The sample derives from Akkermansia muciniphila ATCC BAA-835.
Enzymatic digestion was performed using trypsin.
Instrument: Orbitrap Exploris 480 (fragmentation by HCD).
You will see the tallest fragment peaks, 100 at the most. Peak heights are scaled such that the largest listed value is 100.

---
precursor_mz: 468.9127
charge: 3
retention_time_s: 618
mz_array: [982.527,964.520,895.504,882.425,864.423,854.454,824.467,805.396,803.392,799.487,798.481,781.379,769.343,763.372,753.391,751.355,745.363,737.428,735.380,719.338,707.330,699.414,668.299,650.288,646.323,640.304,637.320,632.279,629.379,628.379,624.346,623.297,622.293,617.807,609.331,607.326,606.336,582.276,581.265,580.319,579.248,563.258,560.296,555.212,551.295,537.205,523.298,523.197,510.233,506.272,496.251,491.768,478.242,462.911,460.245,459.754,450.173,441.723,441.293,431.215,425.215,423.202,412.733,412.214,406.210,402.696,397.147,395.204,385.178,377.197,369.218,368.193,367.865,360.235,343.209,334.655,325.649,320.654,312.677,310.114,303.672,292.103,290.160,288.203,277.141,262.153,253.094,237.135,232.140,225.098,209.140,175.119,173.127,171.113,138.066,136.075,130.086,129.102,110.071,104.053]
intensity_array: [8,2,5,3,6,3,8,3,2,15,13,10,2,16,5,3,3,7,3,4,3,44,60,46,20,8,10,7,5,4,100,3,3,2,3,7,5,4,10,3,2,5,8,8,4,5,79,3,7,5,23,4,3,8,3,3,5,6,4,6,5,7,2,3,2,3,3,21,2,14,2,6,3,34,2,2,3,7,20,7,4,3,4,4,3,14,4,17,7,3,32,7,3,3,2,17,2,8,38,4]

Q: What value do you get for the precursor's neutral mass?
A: Take the m/z, subtract 1.00728, multiply what remains by 3, and you get 1403.716 Da.

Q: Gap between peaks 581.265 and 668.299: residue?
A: Taking the difference yields 87.034, in agreement with serine (S), residue mass 87.032.

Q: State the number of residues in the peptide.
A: 13 amino acid residues.

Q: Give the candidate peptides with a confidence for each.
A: LGDHSASITYGRK
Est. probability: 99%
Competing matches: none in contention

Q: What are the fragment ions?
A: 624.346 y5, 523.298 y4, 668.299 b7, 650.288 b7-H2O, 110.071 imm. H, 360.235 y3, 646.323 y12++, 312.677 y5++, 136.075 imm. Y, 763.372 b8-H2O, 262.153 y4++, 581.265 b6, 781.379 b8, 637.320 y12-H2O++, 129.102 y1-H2O, 462.911 p-H2O+++, 982.527 y9, 640.304 a7, 824.467 y7, 560.296 y10++, 737.428 y6, 607.326 y5-NH3, 510.233 b5, 423.202 b4, 310.114 internal-GDH, 441.723 b9++, 431.215 y12+++, 864.423 b9-H2O, 506.272 y4-NH3, 563.258 b6-H2O, 606.336 y5-H2O, 895.504 y8, 753.391 a8, 491.768 y9++, 551.295 y10-H2O++, 253.094 internal-DH, 303.672 y5-H2O++, 478.242 internal-TYGR, 397.147 internal-GDHS, 882.425 b9, 225.098 internal-HS, 171.113 b2, 325.649 b7-H2O++, 343.209 y3-NH3, 617.807 y11++, 412.733 y7++, 369.218 y6++, 334.655 b7++, 964.520 y9-H2O, 130.086 y1-NH3
Likely also present: HVASGPLVR, 2+, precursor 468.27. Ions: 175.119 y1, 237.135 b2, 395.204 b4, 628.379 y6, 699.414 y7, 798.481 y8